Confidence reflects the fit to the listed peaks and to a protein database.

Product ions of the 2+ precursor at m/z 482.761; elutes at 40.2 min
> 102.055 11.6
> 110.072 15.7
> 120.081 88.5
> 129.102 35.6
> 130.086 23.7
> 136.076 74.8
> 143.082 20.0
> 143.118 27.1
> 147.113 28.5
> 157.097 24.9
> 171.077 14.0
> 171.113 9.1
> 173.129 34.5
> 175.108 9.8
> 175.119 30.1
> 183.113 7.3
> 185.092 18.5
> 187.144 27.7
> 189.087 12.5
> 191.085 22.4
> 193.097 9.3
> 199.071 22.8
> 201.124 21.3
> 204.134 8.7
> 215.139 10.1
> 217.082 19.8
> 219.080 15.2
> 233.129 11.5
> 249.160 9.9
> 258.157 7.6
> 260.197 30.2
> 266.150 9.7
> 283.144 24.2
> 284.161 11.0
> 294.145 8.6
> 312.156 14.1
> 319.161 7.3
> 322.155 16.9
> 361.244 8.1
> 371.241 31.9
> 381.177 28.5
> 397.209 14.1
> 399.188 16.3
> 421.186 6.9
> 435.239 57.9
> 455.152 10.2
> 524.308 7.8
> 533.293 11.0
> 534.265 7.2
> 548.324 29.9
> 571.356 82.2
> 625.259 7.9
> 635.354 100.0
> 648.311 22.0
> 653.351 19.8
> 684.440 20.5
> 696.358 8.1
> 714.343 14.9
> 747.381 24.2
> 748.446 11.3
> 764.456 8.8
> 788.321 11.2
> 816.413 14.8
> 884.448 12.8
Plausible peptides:
- ESISLLM[+15.9949]R, almost certain
Molecular formula: C40H73N11O14S; Calculated monoisotopic mass: 963.5059 Da; Backbone bonds with an ion: 6 of 7; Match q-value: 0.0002; Protein match: Nck-associated protein 1-like (Nckap1l, Q8K1X4); Location: 1083-1090; Organism: Mus musculus; Stretches of unproven order: E1-S2
Fragment matches:
y(5): 635.354
y(5)-CH4SO: 571.356
y(3): 435.239
y(3)-CH4SO: 371.241
y(1): 175.119
y(4): 548.324
b(2)-H2O: 199.071
y(6)-CH4SO: 684.440
b(2): 217.082
y(2): 322.155
b(4)-H2O: 399.188
b(3)-H2O: 312.156
a(2): 189.087
a(1): 102.055
y(6): 748.446
y(4)-NH3^2+: 266.150
y(2)-CH4SO: 258.157

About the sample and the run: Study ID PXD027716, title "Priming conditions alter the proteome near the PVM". The sample was prepared from Mus musculus. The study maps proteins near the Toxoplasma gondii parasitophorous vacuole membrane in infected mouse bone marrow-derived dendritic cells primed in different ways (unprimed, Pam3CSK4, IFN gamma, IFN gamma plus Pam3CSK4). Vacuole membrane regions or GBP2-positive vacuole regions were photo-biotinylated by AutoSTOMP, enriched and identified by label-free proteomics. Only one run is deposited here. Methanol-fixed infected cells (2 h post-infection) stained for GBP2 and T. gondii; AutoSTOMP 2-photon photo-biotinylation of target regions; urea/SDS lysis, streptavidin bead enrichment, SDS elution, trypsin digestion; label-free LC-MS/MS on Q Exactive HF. Conditions of this sample: strain: T. gondii ME49 expressing GFP and luciferase; material: bone marrow-derived dendritic cells; treatment: Toxoplasma gondii infection; time: 2 h post-infection. The sample was digested using trypsin. For these measurements the instrument was Q Exactive HF and fragmentation was done by HCD.